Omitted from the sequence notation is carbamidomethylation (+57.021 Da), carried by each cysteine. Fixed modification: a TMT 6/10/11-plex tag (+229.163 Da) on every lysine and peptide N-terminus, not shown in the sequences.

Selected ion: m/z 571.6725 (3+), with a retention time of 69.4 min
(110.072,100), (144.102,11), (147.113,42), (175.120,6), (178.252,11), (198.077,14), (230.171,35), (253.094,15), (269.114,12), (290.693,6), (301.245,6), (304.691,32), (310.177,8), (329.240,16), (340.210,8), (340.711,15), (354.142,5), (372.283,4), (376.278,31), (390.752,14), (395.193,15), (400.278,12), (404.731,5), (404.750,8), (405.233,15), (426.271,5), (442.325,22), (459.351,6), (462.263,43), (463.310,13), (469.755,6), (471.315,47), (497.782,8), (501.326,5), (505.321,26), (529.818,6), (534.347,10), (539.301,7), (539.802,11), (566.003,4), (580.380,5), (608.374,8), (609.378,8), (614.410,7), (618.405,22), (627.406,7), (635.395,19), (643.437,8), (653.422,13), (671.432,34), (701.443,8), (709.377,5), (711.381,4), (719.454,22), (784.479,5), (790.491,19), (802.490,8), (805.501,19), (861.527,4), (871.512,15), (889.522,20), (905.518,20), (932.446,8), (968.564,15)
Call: VIQTHDATLEK - confident
Precursor error: +4.8 ppm
Share of listed intensity explained: 48%
Backbone bonds with an ion: 9 of 10
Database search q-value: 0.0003
Organism: Desulfitobacterium hafniense
Precursor neutral mass: 1711.996 Da
Peak assignments: [(110.072, "H immonium"), (230.171, "whole tag"), (253.094, "int. HD"), (301.245, "a1"), (329.240, "b1"), (354.142, "int. THD"), (376.278, "y1"), (404.750, "b5^2+"), (442.325, "b2"), (462.263, "b6^2+"), (497.782, "b7^2+"), (505.321, "y2"), (539.301, "b8-H2O^2+"), (618.405, "y3"), (643.437, "a4"), (653.422, "b4-H2O"), (671.432, "b4"), (701.443, "y4-H2O"), (719.454, "y4"), (790.491, "y5"), (905.518, "y6")]

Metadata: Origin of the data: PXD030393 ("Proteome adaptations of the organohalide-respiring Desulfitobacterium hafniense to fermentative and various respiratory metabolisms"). Organism: Desulfitobacterium hafniense DCB-2. Conditions of this sample: strain: DCB-2; material: cells; extract: OFF-Gel peptide fraction; fraction: 05. Proteins were subjected to digestion with trypsin. Mass spectrometer Orbitrap Fusion Lumos, fragmentation HCD.